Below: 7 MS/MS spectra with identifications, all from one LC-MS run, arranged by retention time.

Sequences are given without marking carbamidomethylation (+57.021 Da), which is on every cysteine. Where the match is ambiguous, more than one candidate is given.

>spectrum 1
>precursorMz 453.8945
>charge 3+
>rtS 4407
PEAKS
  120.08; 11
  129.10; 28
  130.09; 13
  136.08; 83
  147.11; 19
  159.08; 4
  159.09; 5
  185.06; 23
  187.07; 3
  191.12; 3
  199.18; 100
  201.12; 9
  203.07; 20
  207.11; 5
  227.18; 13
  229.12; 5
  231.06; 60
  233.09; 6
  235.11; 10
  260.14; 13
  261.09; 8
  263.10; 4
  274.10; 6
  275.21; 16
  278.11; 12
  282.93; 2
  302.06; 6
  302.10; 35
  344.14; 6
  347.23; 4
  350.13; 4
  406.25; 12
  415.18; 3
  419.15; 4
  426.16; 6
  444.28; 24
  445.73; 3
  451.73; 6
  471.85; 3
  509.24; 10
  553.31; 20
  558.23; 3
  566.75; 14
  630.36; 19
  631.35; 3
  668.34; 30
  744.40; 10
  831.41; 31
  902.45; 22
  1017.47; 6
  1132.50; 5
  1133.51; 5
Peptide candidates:
1. LIDDAYDFMKK with an M+1 precursor [secure]
Modifications: none
Calculated monoisotopic mass: 1357.6588 Da
Observed mass: 1358.662 Da (M+1 peak)
Residues the ladder does not order: none
Assignments: 147.11 [y1] | 275.21 [y2] | 406.25 [y3] | 553.31 [y4] | 668.34 [y5] | 831.41 [y6] | 902.45 [y7] | 451.73 [y7²⁺] | 1017.47 [y8] | 509.24 [y8²⁺] | 1132.50 [y9] | 566.75 [y9²⁺] | 227.18 [b2] | 129.10 [y1-H2O] | 130.09 [y1-NH3] | 199.18 [a2] | 159.08 [DA-CO internal] | 187.07 [DA internal] | 201.12 [ID-CO internal] | 203.07 [DD-CO internal] | 207.11 [AY-CO internal] | 229.12 [ID internal] | 231.06 [DD internal] | 235.11 [AY internal] | 260.14 [MK internal] | 263.10 [DF internal] | 344.14 [IDD internal] | 350.13 [DAY internal] | 415.18 [IDDA internal] | 426.16 [YDF internal] | 120.08 [imm F] | 136.08 [imm Y] | 1133.51 [y9+i]

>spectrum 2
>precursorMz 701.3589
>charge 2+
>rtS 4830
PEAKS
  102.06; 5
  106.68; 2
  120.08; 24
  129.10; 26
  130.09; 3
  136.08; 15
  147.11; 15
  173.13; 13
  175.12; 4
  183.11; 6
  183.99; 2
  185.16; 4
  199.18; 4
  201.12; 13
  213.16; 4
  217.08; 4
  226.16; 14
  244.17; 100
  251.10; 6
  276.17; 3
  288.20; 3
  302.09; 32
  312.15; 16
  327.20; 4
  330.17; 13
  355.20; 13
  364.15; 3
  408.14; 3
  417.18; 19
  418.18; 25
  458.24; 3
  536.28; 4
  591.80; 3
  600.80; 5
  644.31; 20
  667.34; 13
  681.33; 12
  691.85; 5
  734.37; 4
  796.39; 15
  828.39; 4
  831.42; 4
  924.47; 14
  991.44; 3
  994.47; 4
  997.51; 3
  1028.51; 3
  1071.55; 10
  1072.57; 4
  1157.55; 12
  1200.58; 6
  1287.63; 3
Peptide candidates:
1. LSEFKEFFEPK with an M+1 precursor [secure]
Modifications: none
Calculated monoisotopic mass: 1399.7024 Da
Observed mass: 1400.703 Da (M+1 peak)
Residues the ladder does not order: none
Assignments: 147.11 [y1] | 244.17 [y2] | 667.34 [y5] | 796.39 [y6] | 924.47 [y7] | 1071.55 [y8] | 536.28 [y8²⁺] | 1200.58 [y9] | 600.80 [y9²⁺] | 1287.63 [y10] | 644.31 [y10²⁺] | 201.12 [b2] | 330.17 [b3] | 734.37 [b6] | 1028.51 [b8] | 1157.55 [b9] | 129.10 [y1-H2O] | 130.09 [y1-NH3] | 226.16 [y2-H2O] | 355.20 [y3-H2O] | 591.80 [y9-H2O²⁺] | 183.11 [b2-H2O] | 312.15 [b3-H2O] | 173.13 [a2] | 691.85 [p-H2O²⁺] | 217.08 [SE internal] | 276.17 [FK internal] | 364.15 [SEF internal] | 102.06 [imm E] | 120.08 [imm F]

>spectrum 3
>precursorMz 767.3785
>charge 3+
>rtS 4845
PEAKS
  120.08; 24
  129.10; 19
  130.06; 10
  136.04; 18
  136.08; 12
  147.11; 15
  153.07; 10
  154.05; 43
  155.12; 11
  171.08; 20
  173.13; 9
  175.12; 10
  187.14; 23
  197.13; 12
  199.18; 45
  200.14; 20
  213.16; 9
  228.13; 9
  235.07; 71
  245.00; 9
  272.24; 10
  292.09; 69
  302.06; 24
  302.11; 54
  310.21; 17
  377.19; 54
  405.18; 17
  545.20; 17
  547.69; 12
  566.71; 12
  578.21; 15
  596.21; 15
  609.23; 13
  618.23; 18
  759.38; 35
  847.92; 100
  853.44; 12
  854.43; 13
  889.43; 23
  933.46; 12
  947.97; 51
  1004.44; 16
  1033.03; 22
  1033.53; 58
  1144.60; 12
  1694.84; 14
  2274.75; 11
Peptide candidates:
1. SM[Oxidation]GITVPVIMHLDHGNYEAAK with an M+1 precursor [probable]
Modifications: oxidation on M2
Calculated monoisotopic mass: 2298.1137 Da
Observed mass: 2299.114 Da (M+1 peak)
Residues the ladder does not order: S1-M2, T5-V6, P7-L12, H14-A20
Assignments: 147.11 [y1] | 889.43 [y8] | 1004.44 [y9] | 1694.84 [y15] | 847.92 [y15²⁺] | 947.97 [y17²⁺] | 1033.03 [y19²⁺] | 235.07 [b2] | 292.09 [b3] | 405.18 [b4] | 129.10 [y1-H2O] | 200.14 [y2-H2O] | 171.08 [b2-CH4SO] | 377.19 [a4] | 310.21 [PVI internal] | 136.08 [imm Y] | 1033.53 [y19²⁺+i]

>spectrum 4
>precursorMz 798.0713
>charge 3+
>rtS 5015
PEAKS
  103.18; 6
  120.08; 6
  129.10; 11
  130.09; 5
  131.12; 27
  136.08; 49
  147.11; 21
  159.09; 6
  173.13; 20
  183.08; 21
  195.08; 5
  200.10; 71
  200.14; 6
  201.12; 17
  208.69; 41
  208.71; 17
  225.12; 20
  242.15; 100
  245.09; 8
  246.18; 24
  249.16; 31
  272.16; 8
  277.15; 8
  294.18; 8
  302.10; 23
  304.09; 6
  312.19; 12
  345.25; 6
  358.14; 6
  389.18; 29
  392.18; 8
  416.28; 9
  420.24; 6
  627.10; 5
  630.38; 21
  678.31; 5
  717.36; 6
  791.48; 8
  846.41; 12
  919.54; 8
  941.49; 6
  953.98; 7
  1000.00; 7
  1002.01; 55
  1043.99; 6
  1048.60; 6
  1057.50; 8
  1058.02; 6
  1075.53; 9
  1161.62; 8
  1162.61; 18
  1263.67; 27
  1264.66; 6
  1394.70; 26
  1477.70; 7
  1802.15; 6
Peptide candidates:
1. LQM[Oxidation]PTLITYGEHETMPLTTAK with an M+1 precursor [probable]
Modifications: oxidation on M3
Calculated monoisotopic mass: 2390.1862 Da
Observed mass: 2391.192 Da (M+1 peak)
Residues the ladder does not order: L1-Q2, P4-L6, I7-T8, Y9-M15, P16-L17, T18-A20
Assignments: 147.11 [y1] | 420.24 [y4] | 630.38 [y6] | 1477.70 [y13] | 846.41 [y15²⁺] | 1002.01 [y18²⁺] | 1075.53 [y19²⁺] | 242.15 [b2] | 389.18 [b3] | 129.10 [y1-H2O] | 130.09 [y1-NH3] | 200.14 [y2-H2O] | 201.12 [y2-NH3] | 225.12 [b2-NH3] | 294.18 [PTL-H2O internal] | 312.19 [PTL internal] | 136.08 [imm Y]

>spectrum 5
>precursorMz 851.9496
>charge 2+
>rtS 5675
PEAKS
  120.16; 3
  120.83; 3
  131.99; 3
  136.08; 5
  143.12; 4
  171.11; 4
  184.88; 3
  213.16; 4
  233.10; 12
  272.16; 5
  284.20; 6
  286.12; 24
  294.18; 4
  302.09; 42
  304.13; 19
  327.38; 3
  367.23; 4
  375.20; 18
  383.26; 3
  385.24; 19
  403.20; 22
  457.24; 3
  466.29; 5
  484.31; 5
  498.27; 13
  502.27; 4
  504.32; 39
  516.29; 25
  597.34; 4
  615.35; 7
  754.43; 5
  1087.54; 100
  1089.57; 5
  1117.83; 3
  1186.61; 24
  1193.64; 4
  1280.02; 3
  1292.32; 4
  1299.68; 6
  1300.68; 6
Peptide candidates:
1. MTAVLVPDENGAPLFK with an M+1 precursor [probable]
Modifications: none
Calculated monoisotopic mass: 1700.8807 Da
Observed mass: 1701.885 Da (M+1 peak)
Residues the ladder does not order: M1-T2, P7-A12, P13-L14, F15-K16
Assignments: 294.18 [y2] | 504.32 [y4] | 1087.54 [y10] | 1186.61 [y11] | 233.10 [b2] | 304.13 [b3] | 403.20 [b4] | 516.29 [b5] | 615.35 [b6] | 286.12 [b3-H2O] | 498.27 [b5-H2O] | 375.20 [a4] | 143.12 [AV-CO internal] | 171.11 [AV internal] | 213.16 [VL internal] | 272.16 [TAV internal] | 284.20 [AVL internal] | 383.26 [AVLV internal] | 385.24 [TAVL internal]

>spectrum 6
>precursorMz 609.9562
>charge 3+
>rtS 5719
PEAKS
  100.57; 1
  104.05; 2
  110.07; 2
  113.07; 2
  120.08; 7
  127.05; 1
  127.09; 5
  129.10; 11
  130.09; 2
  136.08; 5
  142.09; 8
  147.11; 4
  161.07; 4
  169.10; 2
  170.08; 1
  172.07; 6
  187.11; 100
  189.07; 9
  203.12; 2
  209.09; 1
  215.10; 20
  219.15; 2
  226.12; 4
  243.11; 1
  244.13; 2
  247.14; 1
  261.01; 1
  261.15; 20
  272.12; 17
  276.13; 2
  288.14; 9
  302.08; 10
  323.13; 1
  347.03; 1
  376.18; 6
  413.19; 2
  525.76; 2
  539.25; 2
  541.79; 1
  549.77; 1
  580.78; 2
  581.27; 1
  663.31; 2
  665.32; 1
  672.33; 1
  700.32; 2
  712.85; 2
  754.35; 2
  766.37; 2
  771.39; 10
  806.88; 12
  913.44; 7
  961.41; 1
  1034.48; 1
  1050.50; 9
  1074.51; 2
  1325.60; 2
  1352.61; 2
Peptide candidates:
1. DVGMVFQHFNLYDNK with an M+1 precursor [secure]
Modifications: none
Calculated monoisotopic mass: 1825.8458 Da
Observed mass: 1826.847 Da (M+1 peak)
Residues the ladder does not order: D1-V2, F6-Q7, N10-L11
Assignments: 147.11 [y1] | 261.15 [y2] | 376.18 [y3] | 539.25 [y4] | 766.37 [y6] | 913.44 [y7] | 1050.50 [y8] | 525.76 [y8²⁺] | 663.31 [y10²⁺] | 712.85 [y11²⁺] | 806.88 [y13²⁺] | 215.10 [b2] | 272.12 [b3] | 129.10 [y1-H2O] | 130.09 [y1-NH3] | 580.78 [y9-H2O²⁺] | 581.27 [y9-NH3²⁺] | 187.11 [a2] | 244.13 [a3] | 161.07 [GM-CO internal] | 189.07 [GM internal] | 219.15 [VF-CO internal] | 247.14 [VF internal] | 276.13 [FQ internal] | 288.14 [VGM internal] | 413.19 [FQH internal] | 104.05 [imm M] | 110.07 [imm H] | 120.08 [imm F] | 136.08 [imm Y]

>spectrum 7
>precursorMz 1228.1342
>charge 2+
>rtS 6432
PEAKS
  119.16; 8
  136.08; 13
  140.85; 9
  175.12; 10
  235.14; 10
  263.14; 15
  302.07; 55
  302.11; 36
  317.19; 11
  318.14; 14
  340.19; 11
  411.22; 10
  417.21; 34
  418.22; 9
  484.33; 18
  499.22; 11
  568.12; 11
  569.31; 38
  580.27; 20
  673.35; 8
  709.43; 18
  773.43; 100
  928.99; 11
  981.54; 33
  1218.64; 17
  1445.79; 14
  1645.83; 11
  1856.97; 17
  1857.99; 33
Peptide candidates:
1. VYATYPIEAGGINSMIPIM[Oxidation]VAAR with an M+2 precursor [probable]
Modifications: oxidation on M19
Calculated monoisotopic mass: 2452.2494 Da
Observed mass: 2454.254 Da (M+2 peak)
Residues the ladder does not order: V1-Y2, A3-I7, E8-A9, G10-I12, N13-I16, P17-V20
Assignments: 175.12 [y1] | 317.19 [y3] | 773.43 [y7] | 1218.64 [y11] | 1445.79 [y14] | 1645.83 [y16] | 263.14 [b2] | 709.43 [y7-CH4SO] | 417.21 [b4-H2O] | 580.27 [b5-H2O] | 235.14 [a2] | 340.19 [PIE internal] | 499.22 [YATY internal] | 136.08 [imm Y]

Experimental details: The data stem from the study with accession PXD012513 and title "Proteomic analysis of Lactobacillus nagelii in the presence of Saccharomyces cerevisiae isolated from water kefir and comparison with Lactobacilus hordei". Sample details: organism: Liquorilactobacillus hordei; strain: TMW 1.1822; material: whole culture cells; treatment: none (single culture); time: 10 hour; medium: water kefir medium. Peptides were generated by digestion with trypsin. The spectra come from Q Exactive HF, and fragmentation was by HCD.